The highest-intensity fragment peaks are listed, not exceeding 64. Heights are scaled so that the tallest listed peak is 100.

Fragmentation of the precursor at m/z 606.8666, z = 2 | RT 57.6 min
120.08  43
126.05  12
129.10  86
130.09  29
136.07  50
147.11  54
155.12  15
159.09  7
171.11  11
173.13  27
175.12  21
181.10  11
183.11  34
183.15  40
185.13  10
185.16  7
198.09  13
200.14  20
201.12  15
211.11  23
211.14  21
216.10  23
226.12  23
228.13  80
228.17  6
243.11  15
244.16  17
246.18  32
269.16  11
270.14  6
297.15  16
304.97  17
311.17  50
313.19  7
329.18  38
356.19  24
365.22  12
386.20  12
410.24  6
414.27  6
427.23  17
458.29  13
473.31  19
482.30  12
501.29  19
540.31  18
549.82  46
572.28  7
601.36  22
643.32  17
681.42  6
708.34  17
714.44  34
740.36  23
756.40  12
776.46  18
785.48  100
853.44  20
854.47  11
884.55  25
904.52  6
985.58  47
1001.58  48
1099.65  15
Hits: {"INTVAIQNIVK": "99%"}
Modifications: none | Elemental formula: C54H97N15O16 | Mass error: -4.2 ppm | Matched intensity: 47% | Bonds covered: 10 of 10 | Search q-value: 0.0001 | Protein: PRAME like 13 (Pramel13, Q9D2F1) | Location: 190-200 | Neutral mass: 1211.719 Da | Order not fixed by the main ion series: none
Annotated peaks:
y7: 785.48
y1-H2O: 129.10
b2: 228.13
y1: 147.11
b3-H2O: 311.17
b3: 329.18
y6: 714.44
y2: 246.18
y1-NH3: 130.09
y8: 884.55
internal IQN: 356.19
b2-NH3: 211.11
y5: 601.36
a2: 200.14
y4: 473.31
internal AIQN: 427.23
y10: 1099.65
internal NTVA: 386.20
b8: 854.47
internal AIQ: 313.19
y2-H2O: 228.17
b4-H2O: 410.24

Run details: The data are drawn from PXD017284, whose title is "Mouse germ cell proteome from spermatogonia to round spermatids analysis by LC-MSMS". Sample organism: Mus musculus. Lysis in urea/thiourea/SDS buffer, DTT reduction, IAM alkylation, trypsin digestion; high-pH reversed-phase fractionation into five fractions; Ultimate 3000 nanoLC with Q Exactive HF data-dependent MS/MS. The protease used was trypsin. The peptide ions were fragmented by HCD; the mass spectrometer was Q Exactive HF.